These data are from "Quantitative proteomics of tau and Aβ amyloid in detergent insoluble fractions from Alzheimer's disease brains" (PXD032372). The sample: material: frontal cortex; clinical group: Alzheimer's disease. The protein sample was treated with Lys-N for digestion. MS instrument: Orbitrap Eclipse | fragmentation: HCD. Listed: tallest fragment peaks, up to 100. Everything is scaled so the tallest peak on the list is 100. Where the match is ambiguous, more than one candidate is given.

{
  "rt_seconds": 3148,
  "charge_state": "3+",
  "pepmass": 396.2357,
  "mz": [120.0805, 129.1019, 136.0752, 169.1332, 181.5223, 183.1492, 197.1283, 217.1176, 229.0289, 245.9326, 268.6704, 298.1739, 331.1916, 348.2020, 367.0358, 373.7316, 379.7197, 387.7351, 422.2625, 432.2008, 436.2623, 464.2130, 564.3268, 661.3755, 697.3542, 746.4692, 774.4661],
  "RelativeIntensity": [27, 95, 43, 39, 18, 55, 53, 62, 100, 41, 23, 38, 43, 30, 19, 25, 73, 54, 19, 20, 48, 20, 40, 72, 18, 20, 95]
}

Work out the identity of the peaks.
b7 (774.4661); b6 (661.3755); y2 (217.1176); b7^2+ (387.7351); internal PV (197.1283); b8^2+ (436.2623); b6^2+ (331.1916); b5 (564.3268); internal PV-28 (169.1332); y3-18 (298.1739); b2-18^2+ (120.0805); a7 (746.4692)

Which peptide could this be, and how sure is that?
KQHGIPIPVTP
Posterior probability: 99%